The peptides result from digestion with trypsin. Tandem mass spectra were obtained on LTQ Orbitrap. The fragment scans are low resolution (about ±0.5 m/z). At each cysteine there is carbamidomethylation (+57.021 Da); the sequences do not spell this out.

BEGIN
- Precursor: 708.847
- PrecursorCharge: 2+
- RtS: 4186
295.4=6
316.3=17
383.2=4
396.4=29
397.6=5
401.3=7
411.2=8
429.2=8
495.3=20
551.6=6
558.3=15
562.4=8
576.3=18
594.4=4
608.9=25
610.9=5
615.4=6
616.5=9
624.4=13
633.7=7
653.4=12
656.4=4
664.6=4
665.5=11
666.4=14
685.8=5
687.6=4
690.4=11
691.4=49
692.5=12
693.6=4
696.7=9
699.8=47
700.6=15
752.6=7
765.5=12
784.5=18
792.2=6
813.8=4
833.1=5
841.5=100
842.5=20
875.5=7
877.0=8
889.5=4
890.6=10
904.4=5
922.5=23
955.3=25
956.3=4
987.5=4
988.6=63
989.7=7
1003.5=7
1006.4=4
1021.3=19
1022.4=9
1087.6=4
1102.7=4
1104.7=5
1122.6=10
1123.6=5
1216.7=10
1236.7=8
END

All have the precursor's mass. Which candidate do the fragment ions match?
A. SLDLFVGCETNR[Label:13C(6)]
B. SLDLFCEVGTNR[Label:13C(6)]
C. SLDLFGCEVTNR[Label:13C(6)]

Select C (SLDLFGCEVTNR[Label:13C(6)]). Matched b and y ions: 14 for A, 14 for B and 19 for C.

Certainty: 0.99
Fragment annotation: y2 295.4; y3 396.4; y4 495.3; y5 624.4; y6 784.5; y7 841.5; y8 988.6; y10 1216.7; y10^2+ 608.9; y11^2+ 665.5; b3 316.3; b4 429.2; b5 576.3; b8 922.5; b10 1122.6; b11 1236.7; b4-18 411.2; b5-18 558.3; b6-18 615.4; b8-18 904.4; b9-18 1003.5; a4 401.3; precursor-18^2+ 699.8; y3 isotope 397.6; y7 isotope 842.5; y8 isotope 989.7; b10 isotope 1123.6